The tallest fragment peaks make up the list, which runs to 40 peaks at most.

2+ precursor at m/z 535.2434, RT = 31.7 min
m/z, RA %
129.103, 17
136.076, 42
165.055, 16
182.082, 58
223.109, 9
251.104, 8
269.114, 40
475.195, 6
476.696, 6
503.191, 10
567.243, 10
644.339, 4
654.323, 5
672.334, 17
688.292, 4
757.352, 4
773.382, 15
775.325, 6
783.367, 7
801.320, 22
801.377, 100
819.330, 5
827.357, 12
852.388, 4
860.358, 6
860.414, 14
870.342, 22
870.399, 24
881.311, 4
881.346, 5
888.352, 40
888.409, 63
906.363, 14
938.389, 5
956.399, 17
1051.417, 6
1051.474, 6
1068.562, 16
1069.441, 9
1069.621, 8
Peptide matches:
- IERDGTESY 99%
Modifications: none | Molecular formula: C44H68N12O19 | Theoretical neutral mass: 1068.4724 Da | Backbone bonds with an ion: 5 of 8 | Species: Homo sapiens | Order taken from the database: R3-T6
Fragment ions:
  182.082 y1
  269.114 y2
  827.357 y7
  956.399 y8
  672.334 b6
  801.377 b7
  888.409 b8
  251.104 y2-H2O
  938.389 y8-H2O
  654.323 b6-H2O
  783.367 b7-H2O
  870.399 b8-H2O
  644.339 a6
  773.382 a7
  860.414 a8
  136.076 imm(Y)
Apparently also in the isolation window: YSDHPSGGSY [z=2] - b4 503.191, y6 567.243, b8 801.320, y8 819.330, b9 888.352, y9 906.363

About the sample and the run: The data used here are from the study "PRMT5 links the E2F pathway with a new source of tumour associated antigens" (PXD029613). The sample under study is from Homo sapiens. Immunopeptidomics of HLA class I peptides from HCT116 colon cancer cells treated with the PRMT5 inhibitor T1-44 or DMSO vehicle. The aim is to find retained-intron-derived peptides presented on MHC class I after PRMT5 inhibition. Sample conditions: strain: HCT116; material: colon cancer cells. The spectra come from peptides that were not subjected to protease digestion. Mass spectrometer: Orbitrap Fusion Lumos.